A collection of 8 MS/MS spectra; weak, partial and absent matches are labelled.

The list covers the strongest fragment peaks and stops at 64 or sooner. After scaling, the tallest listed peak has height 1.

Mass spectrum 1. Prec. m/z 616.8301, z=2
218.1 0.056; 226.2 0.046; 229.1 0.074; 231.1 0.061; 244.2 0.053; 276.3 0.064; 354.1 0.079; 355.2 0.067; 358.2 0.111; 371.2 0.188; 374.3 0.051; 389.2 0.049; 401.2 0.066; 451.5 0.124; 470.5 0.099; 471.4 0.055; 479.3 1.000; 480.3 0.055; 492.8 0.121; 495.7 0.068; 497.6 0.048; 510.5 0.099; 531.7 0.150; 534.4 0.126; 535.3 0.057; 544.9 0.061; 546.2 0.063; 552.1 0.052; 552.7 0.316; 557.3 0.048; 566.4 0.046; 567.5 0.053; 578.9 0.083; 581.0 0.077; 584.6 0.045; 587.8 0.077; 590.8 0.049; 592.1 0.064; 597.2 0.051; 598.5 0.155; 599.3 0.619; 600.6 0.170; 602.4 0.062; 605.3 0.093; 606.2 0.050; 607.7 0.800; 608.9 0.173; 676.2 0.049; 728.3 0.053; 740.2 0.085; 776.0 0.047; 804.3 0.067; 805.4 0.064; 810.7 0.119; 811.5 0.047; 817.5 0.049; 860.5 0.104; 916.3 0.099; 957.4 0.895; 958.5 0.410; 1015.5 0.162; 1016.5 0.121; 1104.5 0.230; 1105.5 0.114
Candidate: KFPPESTLDAK (prob. 75%)
Observed mass: 1231.646 Da
Peak identities: 218.1 is y2, 276.3 is b2, 479.3 is y9²⁺, 552.7 is y10²⁺, 599.3 is b5, 607.7 is prec-H2O²⁺, 860.5 is y8, 957.4 is y9, 958.5 is y9 iso1, 1015.5 is b9, 1016.5 is b9 iso1, 1104.5 is y10, 1105.5 is y10 iso1

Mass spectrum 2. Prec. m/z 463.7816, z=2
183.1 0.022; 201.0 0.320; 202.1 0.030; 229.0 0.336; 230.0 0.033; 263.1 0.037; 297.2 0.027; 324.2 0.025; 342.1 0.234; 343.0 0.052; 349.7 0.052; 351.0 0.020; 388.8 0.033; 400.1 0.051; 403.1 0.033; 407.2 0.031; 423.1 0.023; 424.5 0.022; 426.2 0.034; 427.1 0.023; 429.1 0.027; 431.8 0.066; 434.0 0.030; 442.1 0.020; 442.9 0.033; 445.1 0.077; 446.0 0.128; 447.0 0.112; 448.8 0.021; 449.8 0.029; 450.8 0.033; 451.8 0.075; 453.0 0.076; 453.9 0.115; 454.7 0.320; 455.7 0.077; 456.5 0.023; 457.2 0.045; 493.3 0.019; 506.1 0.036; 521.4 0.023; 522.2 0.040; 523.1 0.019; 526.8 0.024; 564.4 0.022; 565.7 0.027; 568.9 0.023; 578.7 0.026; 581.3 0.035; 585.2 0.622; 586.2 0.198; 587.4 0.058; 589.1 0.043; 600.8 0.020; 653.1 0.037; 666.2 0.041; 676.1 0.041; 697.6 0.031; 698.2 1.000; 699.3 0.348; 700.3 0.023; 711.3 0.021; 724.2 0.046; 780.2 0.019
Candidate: unknown
Observed mass: 925.549 Da

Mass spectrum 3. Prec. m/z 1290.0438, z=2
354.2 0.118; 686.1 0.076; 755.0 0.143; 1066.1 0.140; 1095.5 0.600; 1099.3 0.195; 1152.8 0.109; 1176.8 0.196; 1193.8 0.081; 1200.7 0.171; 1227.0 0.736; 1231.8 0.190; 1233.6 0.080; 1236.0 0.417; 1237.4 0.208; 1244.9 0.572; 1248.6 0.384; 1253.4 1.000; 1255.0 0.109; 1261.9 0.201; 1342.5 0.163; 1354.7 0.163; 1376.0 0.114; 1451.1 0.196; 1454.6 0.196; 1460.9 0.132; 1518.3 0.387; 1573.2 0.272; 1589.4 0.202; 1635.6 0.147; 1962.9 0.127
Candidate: no reliable match
Observed mass: 2578.073 Da

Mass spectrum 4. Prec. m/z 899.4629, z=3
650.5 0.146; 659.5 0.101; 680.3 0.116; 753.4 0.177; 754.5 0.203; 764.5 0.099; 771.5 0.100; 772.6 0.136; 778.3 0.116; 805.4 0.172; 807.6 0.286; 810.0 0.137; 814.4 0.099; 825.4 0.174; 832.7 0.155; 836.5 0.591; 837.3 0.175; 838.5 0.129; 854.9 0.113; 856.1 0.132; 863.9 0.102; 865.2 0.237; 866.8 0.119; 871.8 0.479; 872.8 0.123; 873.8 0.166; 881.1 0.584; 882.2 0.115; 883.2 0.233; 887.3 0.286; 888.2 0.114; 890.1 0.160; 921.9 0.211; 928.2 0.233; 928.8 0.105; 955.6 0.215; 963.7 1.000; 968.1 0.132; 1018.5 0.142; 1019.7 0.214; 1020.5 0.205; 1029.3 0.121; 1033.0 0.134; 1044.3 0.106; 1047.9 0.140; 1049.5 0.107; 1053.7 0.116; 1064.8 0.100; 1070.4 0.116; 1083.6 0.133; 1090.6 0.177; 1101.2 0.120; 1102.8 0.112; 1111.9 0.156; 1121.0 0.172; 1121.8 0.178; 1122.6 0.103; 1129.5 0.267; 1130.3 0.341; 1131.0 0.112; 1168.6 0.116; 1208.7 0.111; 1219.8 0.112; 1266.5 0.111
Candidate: LSNLETIALQGNSFSGDLPTFSGLSK (prob. 90%)
Modifications: none; Molecular formula: C119H190N30O41; Precursor error: -1.3 ppm; Observed mass: 2695.367 Da
Peak identities: 753.4 is b7-H2O, 771.5 is b7, 807.6 is y16²⁺, 836.5 is y8, 837.3 is y8 iso1, 871.8 is y17²⁺, 928.2 is y18²⁺, 955.6 is b9, 963.7 is y19²⁺, 1064.8 is y10, 1083.6 is b10, 1121.8 is y11, 1122.6 is y11 iso1, 1208.7 is y12

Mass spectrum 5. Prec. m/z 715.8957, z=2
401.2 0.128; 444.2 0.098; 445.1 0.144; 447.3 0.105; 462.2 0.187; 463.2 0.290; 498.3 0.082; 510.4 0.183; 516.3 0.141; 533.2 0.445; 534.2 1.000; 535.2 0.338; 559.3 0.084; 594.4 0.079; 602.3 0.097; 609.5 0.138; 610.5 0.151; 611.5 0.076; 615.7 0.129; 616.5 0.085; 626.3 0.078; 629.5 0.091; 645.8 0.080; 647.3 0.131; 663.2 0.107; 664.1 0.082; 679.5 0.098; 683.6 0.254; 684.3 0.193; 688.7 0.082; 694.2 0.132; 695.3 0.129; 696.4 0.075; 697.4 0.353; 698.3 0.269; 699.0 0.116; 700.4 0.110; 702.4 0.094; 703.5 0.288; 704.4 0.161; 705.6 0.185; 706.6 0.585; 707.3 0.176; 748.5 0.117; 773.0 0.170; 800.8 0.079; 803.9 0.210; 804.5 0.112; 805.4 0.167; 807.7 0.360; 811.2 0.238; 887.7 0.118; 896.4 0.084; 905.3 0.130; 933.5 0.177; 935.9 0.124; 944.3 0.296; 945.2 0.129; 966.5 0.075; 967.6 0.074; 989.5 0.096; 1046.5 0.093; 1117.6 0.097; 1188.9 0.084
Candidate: SILALQSASIDANK (prob. 98%)
Modifications: none; Molecular formula: C61H107N17O22; Precursor error: -0.6 ppm; Observed mass: 1429.777 Da
Peak identities: 447.3 is y4, 498.3 is b5, 559.3 is y11²⁺, 609.5 is b6-NH3, 626.3 is b6, 647.3 is y6, 700.4 is y7-H2O, 706.6 is prec-H2O²⁺, 805.4 is y8, 933.5 is y9, 966.5 is b10-H2O, 1046.5 is y10, 1117.6 is y11

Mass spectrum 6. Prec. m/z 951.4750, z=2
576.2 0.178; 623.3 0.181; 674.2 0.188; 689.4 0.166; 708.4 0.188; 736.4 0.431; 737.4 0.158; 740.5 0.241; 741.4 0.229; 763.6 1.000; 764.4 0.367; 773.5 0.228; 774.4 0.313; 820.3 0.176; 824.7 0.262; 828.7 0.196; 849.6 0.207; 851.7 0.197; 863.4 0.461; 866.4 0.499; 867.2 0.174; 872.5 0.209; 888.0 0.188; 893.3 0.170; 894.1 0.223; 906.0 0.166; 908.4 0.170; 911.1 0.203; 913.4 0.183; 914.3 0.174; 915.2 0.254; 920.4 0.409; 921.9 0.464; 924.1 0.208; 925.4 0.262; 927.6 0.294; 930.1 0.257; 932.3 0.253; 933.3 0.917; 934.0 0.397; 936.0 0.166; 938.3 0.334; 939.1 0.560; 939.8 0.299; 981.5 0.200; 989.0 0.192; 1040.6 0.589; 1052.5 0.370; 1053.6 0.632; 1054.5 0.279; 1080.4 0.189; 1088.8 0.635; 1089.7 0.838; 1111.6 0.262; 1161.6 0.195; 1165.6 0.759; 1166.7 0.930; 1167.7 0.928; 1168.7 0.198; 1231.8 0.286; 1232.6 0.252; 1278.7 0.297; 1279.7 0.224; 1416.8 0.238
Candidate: unknown
Observed mass: 1900.935 Da

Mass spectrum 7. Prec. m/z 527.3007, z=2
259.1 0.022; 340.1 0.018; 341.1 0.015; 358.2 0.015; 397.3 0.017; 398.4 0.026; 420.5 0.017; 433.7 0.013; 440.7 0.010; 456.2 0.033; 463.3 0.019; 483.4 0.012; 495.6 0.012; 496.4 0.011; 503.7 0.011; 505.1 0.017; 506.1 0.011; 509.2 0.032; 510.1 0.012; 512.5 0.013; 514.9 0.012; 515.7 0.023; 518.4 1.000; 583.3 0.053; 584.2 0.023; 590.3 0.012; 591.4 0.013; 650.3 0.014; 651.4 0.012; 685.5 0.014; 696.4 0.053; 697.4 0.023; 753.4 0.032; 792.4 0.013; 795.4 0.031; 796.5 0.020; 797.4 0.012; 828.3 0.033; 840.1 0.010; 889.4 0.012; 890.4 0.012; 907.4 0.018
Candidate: EEVLSVIHK (prob. 95%)
Modifications: none; Molecular formula: C47H80N12O15; Precursor error: +0.2 ppm; Observed mass: 1052.587 Da
Peak identities: 259.1 is b2, 398.4 is y7²⁺, 518.4 is prec-H2O²⁺, 583.3 is y5, 584.2 is y5 iso1, 696.4 is y6, 697.4 is y6 iso1, 753.4 is b7-NH3, 795.4 is y7, 796.5 is y7 iso1

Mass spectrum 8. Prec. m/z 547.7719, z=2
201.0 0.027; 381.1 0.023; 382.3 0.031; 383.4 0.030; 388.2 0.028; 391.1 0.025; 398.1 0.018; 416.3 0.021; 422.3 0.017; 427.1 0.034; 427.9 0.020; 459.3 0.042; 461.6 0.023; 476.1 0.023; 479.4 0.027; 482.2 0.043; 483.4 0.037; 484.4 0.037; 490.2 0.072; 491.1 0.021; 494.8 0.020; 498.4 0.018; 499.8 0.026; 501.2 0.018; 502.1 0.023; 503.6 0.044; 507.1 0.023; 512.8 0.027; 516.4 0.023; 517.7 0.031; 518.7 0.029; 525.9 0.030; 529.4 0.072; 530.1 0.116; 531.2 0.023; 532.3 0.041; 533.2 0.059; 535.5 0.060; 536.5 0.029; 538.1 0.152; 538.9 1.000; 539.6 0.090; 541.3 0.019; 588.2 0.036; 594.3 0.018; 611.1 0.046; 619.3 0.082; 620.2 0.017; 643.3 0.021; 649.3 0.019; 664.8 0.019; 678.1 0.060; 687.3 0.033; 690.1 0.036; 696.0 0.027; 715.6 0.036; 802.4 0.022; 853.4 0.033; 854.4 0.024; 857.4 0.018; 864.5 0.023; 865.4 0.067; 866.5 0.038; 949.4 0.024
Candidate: QLYAEVEDK (prob. 95%)
Modifications: none; Molecular formula: C48H75N11O18; Precursor error: +0.1 ppm; Observed mass: 1093.529 Da
Peak identities: 388.2 is b3-NH3, 391.1 is y3, 476.1 is b4, 490.2 is y4, 491.1 is y4 iso1, 538.9 is prec-H2O²⁺, 588.2 is b5-NH3, 619.3 is y5, 620.2 is y5 iso1, 687.3 is b6-NH3, 853.4 is y7, 949.4 is y8-NH3

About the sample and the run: Source species: Ceratopteris richardii. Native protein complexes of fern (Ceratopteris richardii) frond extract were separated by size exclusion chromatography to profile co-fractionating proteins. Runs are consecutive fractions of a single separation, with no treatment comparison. Peptides were produced with trypsin as the protease. MS/MS acquired on Orbitrap Fusion. MS2 resolution: low (0.5 m/z tolerance).